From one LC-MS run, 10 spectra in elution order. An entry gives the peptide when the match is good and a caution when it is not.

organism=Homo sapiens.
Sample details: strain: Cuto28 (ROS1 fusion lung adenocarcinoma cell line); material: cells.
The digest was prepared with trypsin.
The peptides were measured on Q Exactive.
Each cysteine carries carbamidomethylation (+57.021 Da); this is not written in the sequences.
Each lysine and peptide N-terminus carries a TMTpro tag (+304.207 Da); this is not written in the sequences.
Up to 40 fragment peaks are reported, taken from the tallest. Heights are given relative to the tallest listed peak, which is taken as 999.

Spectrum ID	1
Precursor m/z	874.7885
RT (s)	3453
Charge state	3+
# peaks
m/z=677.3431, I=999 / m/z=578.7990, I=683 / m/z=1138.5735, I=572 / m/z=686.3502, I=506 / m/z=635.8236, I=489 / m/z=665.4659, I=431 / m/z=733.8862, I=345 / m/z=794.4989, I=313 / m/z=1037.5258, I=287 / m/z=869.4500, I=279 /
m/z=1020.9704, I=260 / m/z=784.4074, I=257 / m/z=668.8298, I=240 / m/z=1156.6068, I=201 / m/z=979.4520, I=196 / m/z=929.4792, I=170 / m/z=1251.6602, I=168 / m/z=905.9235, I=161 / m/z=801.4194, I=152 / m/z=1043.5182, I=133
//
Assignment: HSSGQQNLNTITY[+79.9663]ETLK, almost certain
Modified residues: phosphorylation on Y13 | Calculated monoisotopic mass: 2621.3347 Da | Precursor error: +3.4 ppm | Matched intensity: 86% | Order taken from the database: H1-Q5, T15-K17
Interpreted peaks: 578.80 b8^2+; 635.82 b9^2+; 677.34 b10-H2O^2+; 686.35 b10^2+; 733.89 y9^2+; 784.41 b12-H2O^2+; 794.50 y4; 801.42 b5; 905.92 b13-H2O^2+; 929.48 b6; 979.45 b14^2+; 1020.97 b15-H2O^2+; 1037.53 y5; 1043.52 b7; 1138.57 y6; 1156.61 b8; 1251.66 y7

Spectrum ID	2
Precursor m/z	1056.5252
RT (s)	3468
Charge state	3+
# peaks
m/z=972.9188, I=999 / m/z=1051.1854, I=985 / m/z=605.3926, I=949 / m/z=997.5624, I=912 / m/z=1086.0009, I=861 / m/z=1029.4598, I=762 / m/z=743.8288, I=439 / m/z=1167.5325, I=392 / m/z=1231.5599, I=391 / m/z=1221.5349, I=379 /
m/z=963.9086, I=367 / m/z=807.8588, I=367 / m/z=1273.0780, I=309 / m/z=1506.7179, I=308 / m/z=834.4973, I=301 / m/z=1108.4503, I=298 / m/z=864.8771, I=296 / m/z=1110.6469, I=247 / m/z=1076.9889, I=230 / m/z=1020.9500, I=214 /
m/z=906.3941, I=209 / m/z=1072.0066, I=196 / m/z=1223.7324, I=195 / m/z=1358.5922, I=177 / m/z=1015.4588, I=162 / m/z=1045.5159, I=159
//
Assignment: NTDY[+79.9663]TELHQQNTDLIYQTGPK, almost certain
Modified residues: phosphorylation on Y4 | Calculated monoisotopic mass: 3166.5469 Da | Precursor error: +2.2 ppm | Matched intensity: 84% | Order taken from the database: N1-E6, T12-D13, G19-K21
Interpreted peaks: 605.39 y3; 743.83 b9^2+; 807.86 b10^2+; 834.50 y5; 864.88 b11^2+; 906.39 b12-H2O^2+; 963.91 b13-H2O^2+; 972.92 b13^2+; 997.56 y6; 1020.95 b14-NH3^2+; 1029.46 b14^2+; 1076.99 b15-H2O^2+; 1086.00 b15^2+; 1108.45 b6; 1110.65 y7; 1167.53 b16^2+; 1221.53 b7; 1223.73 y8; 1231.56 b17^2+; 1273.08 b18-H2O^2+; 1358.59 b8

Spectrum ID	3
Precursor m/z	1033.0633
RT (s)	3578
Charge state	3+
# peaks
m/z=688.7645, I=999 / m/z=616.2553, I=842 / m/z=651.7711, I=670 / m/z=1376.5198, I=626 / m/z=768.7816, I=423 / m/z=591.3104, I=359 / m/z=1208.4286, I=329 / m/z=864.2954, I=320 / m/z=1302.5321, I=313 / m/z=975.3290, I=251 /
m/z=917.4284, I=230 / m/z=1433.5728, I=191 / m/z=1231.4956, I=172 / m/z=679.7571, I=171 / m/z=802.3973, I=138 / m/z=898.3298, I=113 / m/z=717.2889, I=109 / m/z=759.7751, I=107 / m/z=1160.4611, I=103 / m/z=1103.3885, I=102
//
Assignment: DGGGPGGDY[+79.9663]AAMGACPASEQGY[+79.9663]EEMR, highly likely
Modified residues: phosphorylation on Y9 and phosphorylation on Y22 | Calculated monoisotopic mass: 3096.1663 Da | Precursor error: +0.6 ppm | Matched intensity: 75% | Order taken from the database: D1-G4, P5-G7, G13-A14, P16-A17, S18-Q20, G21-R26
Interpreted peaks: 591.31 b4; 679.76 y11-H2O^2+; 688.76 y11^2+; 759.78 y12-H2O^2+; 768.78 y12^2+; 802.40 b7; 864.30 y6; 898.33 y15^2+; 917.43 b8; 975.33 y7-NH3; 1103.39 y8-H2O; 1160.46 b9; 1208.43 y9; 1231.50 b10; 1302.53 b11; 1376.52 y11; 1433.57 b12

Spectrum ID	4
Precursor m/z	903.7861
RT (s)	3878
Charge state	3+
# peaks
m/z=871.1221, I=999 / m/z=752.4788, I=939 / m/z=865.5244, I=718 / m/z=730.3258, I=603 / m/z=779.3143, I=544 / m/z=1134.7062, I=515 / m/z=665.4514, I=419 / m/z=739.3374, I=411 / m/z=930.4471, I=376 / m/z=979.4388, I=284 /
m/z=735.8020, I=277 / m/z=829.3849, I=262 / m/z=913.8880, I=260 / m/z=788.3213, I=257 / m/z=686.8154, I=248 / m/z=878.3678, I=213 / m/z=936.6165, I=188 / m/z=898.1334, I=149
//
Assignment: SGRDY[+79.9663]STVSAS[+79.9663]PTALSTLK, less likely; or SGRDYSTVS[+79.9663]AS[+79.9663]PTALSTLK, less likely
The doubt is over which residue is modified.
Interpreted peaks (top candidate): 665.45 y3; 739.34 b11-H3PO4^2+; 752.48 y4; 779.31 b11-H2O^2+; 788.32 b11^2+; 871.12 parent-H3PO4^3+; 878.37 b13-H2O^2+; 913.89 b14-H2O^2+; 930.45 b15-H3PO4^2+; 936.62 y6; 979.44 b15^2+; 1134.71 y8

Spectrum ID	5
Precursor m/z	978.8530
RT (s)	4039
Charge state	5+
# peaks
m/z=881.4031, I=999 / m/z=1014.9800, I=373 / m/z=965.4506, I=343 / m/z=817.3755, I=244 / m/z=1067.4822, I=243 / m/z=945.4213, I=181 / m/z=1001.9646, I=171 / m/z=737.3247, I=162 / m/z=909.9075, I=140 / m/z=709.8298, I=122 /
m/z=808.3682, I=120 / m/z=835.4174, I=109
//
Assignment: ADSQEPSHFDSQQPAVLEEEEVMIAHAHPQEVYNEY[+79.9663]VPR, about even; or ADSQEPSHFDSQQPAVLEEEEVMIAHAHPQEVY[+79.9663]NEYVPR, about even
The doubt is over which residue is modified.
Interpreted peaks (top candidate): 709.83 b10^2+; 737.32 y11^2+; 808.37 b12-H2O^2+; 817.38 b12^2+; 835.42 b5; 881.40 b13^2+; 909.91 y14^2+; 945.42 y15^2+; 965.45 b15^2+; 1001.96 y16^2+; 1014.98 b16^2+; 1067.48 y17^2+

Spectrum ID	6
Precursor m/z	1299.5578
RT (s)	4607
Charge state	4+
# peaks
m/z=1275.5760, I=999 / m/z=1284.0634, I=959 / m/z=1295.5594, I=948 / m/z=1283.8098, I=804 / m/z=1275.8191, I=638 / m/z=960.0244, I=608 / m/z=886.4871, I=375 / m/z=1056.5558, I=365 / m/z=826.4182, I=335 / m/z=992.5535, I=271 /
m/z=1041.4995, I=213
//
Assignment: MAGFDGSAWDEEEEEPPDHQY[+79.9663]Y[+79.9663]NDFPGKEPPLGGVVDM[+15.9949]R, about even
Interpreted peaks: 826.42 b5; 886.49 y14^2+; 960.02 y15^2+; 992.55 y10-CH4SO; 1041.50 b8; 1056.56 y10

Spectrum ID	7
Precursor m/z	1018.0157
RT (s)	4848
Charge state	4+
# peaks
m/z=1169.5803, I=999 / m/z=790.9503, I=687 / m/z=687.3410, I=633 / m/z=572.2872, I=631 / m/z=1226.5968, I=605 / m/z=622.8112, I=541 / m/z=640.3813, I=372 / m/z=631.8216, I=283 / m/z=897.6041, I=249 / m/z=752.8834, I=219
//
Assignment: APPCSGSSITEIINPNY[+79.9663]M[+15.9949]GVGPFGPPMPLHVK, about even
Interpreted peaks: 640.38 y9^2+; 790.95 y12^2+; 1169.58 y18^2+; 1226.60 y19^2+

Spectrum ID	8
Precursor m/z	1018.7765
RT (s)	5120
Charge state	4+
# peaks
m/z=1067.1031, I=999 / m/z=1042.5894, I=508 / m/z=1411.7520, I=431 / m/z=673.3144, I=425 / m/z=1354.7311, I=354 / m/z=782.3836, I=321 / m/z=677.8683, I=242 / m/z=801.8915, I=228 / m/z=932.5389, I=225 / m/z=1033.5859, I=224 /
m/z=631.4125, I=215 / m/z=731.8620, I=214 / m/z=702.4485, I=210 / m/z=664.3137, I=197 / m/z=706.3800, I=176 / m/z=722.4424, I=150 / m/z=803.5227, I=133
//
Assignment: NVIATETSY[+79.9663]VTGSTMPPTTVILGPSQPQSLIVTER, about even
Interpreted peaks: 631.41 b3; 677.87 y12^2+; 702.45 b4; 706.38 y13^2+; 932.54 b6; 1033.59 b7; 1042.59 y9; 1067.10 y20^2+; 1354.73 y12; 1411.75 y13

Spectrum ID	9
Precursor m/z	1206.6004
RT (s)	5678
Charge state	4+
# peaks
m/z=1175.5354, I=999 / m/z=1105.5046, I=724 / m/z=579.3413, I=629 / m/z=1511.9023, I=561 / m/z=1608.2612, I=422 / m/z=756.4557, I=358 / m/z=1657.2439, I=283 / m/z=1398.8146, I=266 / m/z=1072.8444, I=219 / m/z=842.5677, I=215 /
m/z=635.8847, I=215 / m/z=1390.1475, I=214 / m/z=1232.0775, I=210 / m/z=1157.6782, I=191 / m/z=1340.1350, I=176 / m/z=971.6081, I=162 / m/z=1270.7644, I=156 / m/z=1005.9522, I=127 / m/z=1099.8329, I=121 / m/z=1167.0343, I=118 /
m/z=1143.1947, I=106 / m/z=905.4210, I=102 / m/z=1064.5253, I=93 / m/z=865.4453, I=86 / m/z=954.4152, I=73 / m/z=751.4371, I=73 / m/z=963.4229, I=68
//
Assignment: IIPTLEEGLQLPS[+79.9663]PTATSQLPLESDAVECLNY[+79.9663]QHYK, about even; or IIPTLEEGLQLPS[+79.9663]PTATSQLPLESDAVECLNYQHY[+79.9663]K, less likely; or IIPTLEEGLQLPSPT[+79.9663]ATSQLPLESDAVECLNY[+79.9663]QHYK, less likely
The doubt is over which residue is modified.
Interpreted peaks (top candidate): 751.44 y3; 842.57 b5; 971.61 b6; 1005.95 y13^2+; 1105.50 y5-NH3; 1157.68 b8; 1167.03 y16-NH3^2+; 1175.54 y16^2+; 1232.08 y17^2+; 1270.76 b9; 1390.15 y20^2+; 1398.81 b10; 1511.90 b11

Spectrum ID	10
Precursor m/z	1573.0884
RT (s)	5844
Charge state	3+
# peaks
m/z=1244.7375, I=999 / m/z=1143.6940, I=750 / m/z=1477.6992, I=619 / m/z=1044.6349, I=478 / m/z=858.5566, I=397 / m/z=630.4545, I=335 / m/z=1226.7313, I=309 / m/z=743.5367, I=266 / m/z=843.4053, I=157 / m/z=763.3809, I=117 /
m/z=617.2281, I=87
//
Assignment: VLLLDGEVTPY[+79.9663]ANTNNNAVDCNQVQLPQSDSSLQSLETSV, less likely; or VLLLDGEVTPYANT[+79.9663]NNNAVDCNQVQLPQSDSSLQSLETSV, less likely
The doubt is over which residue is modified.
Interpreted peaks (top candidate): 630.45 b3; 743.54 b4; 763.38 y7; 858.56 b5; 1044.63 b7; 1143.69 b8; 1226.73 b9-H2O; 1244.74 b9; 1477.70 y14